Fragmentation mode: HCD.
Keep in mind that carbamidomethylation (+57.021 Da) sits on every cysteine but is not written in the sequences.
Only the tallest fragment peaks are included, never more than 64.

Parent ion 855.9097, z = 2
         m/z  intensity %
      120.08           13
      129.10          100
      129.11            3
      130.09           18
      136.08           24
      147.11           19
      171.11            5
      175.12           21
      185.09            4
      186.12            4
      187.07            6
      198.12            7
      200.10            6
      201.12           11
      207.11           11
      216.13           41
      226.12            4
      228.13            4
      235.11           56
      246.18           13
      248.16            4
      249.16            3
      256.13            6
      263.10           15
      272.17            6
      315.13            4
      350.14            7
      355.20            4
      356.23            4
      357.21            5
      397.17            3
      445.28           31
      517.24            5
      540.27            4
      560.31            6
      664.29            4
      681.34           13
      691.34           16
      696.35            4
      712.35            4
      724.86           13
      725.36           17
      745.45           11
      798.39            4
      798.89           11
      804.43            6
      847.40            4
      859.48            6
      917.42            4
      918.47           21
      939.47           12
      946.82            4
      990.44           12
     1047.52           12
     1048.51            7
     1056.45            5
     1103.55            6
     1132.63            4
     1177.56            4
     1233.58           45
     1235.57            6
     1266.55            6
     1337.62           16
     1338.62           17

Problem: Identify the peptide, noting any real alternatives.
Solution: N(deam)FSKGEENLMDAQVK
Confidence: confident
Other contenders: none found

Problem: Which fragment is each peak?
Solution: 147.11 (y1 +K); 246.18 (y2 +V); 445.28 (y4 +AQ); 560.31 (y5 +D); 691.34 (y6 +M); 804.43 (y7 +L); 918.47 (y8 +N); 1047.52 (y9 +E); 1233.58 (y11 +GE); 681.34 (y12^2+ +K); 724.86 (y13^2+ +S); 798.39 (y14^2+ +F); 263.10 (b2 +N(deam)F); 350.14 (b3 +S); 664.29 (b6 +KGE); 397.17 (b7^2+ +E); 1266.55 (b11); 129.10 (y1-H2O); 130.09 (y1-NH3); 356.23 (y3-H2O); 357.21 (y3-NH3); 517.24 (b5-H2O); 235.11 (a2); 847.40 (precursor-NH3^2+); 186.12 (internal-KG); 187.07 (internal-GE); 198.12 (internal-SK-H2O); 200.10 (internal-AQ); 216.13 (internal-SK); 228.13 (internal-NL); 315.13 (internal-DAQ); 120.08 (F immonium); 725.36 (y13^2+ isotope)

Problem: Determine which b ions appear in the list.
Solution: b2, b3, b6, b7 and b11.